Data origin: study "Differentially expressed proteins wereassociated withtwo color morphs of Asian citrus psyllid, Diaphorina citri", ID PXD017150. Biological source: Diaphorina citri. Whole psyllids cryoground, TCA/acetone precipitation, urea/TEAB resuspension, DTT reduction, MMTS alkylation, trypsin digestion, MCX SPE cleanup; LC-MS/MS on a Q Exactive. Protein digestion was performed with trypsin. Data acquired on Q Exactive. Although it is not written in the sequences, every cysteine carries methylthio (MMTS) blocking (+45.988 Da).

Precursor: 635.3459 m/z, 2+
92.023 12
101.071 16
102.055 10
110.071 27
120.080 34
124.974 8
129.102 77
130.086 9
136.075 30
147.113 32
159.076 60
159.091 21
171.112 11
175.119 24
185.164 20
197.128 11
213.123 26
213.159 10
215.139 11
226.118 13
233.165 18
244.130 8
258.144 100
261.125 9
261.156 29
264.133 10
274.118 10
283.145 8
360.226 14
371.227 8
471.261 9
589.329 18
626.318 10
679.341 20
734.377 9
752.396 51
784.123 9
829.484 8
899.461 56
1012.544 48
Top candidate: TGVLFYTQVNK, 99%
Formula: C59H92N14O17 | Calculated mass: 1268.6765 Da | Precursor error: +0.6 ppm | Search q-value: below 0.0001 | Precursor neutral mass: 1268.677 Da | Residues the ladder does not order: T1-G2, T7-Q8
Peak assignments: [(258.14, "b3"), (129.10, "y1-H2O"), (159.08, "b2"), (899.46, "y7"), (752.40, "y6"), (1012.54, "y8"), (120.08, "imm. F"), (147.11, "y1"), (136.08, "imm. Y"), (261.16, "y2"), (185.16, "internal VL-CO"), (589.33, "y5"), (101.07, "imm. Q"), (360.23, "y3"), (213.16, "internal VL"), (130.09, "y1-NH3"), (734.38, "y6-H2O"), (244.13, "y2-NH3"), (371.23, "b4")]